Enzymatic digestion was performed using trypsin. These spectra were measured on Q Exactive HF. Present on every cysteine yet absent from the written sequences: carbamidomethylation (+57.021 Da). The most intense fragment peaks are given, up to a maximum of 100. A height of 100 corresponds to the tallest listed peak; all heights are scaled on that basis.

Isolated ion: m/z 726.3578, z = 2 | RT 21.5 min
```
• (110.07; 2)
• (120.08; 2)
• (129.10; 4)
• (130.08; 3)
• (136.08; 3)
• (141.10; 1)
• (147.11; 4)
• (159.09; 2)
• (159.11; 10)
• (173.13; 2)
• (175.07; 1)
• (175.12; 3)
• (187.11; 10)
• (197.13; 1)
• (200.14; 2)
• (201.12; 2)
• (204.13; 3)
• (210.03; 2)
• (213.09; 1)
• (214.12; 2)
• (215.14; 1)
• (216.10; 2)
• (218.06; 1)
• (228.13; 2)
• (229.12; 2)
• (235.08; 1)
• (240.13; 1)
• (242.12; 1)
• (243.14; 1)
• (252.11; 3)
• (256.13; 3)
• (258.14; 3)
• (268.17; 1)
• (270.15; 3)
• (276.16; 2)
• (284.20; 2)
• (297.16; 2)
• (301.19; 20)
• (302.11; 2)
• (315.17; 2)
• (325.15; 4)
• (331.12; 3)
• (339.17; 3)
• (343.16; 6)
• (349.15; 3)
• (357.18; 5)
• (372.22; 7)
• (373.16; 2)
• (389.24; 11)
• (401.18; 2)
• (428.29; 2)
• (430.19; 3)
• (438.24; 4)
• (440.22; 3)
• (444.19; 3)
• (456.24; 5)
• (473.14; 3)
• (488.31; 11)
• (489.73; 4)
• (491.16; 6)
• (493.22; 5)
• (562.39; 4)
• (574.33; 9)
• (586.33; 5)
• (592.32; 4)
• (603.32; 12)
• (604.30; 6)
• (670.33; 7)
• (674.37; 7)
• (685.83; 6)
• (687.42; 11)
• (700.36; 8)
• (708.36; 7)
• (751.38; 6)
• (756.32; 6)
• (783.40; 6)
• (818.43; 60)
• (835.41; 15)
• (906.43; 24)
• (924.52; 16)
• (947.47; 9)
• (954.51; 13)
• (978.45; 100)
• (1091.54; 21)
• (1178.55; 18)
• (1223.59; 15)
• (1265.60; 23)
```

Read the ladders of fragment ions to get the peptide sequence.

With a charge of 2+, the precursor at m/z 726.3578 amounts to 1450.701 Da as a neutral molecule.

y ladder as read from the C-terminus, with water plus a proton (19.018) as the base:
y1 147.11: +128.09 = K
y2 276.16: +129.05 = E
y3 389.24: +113.08 = L/I
y4 488.31: +99.07 = V
y5 603.32: +115.01 = D
y6 674.37: +71.05 = A
y8 818.43: +144.06 = perhaps G + S (order unknown)
y9 978.45: +160.02 = C(+57.02)
y10 1091.54: +113.09 = L/I
y12 1265.60: +174.06 = maybe S + S
From the last y ion to the intact peptide (MH+): 186.11 = perhaps S + V (order unknown)

Putting the steps together: [186.11 Da][174.06 Da]LC[144.06 Da]ADVLEK. This is not a full sequence. I and L are not distinguished.

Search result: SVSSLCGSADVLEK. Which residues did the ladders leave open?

186.11 = SV (calculated 186.100)
174.06 = SS (calculated 174.064)
144.06 = GS (calculated 144.053)
Total: 1450.697 Da calculated, 1450.701 Da from the precursor.

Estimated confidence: confident
Fragment ions: 129.10 is y1-H2O | 130.08 is y1-NH3 | 147.11 is y1 | 159.11 is a2 | 173.13 is int SL-CO | 175.07 is int SS | 187.11 is b2 | 201.12 is int SL | 215.14 is int LE-CO | 216.10 is int GSA | 218.06 is int CG | 243.14 is int LE | 256.13 is b3-H2O | 258.14 is y2-H2O | 276.16 is y2 | 331.12 is int GSAD | 343.16 is b4-H2O | 389.24 is y3 | 456.24 is b5-H2O | 488.31 is y4 | 489.73 is y9²⁺ | 603.32 is y5 | 674.37 is y6 | 818.43 is y8 | 978.45 is y9 | 1091.54 is y10 | 1178.55 is y11 | 1265.60 is y12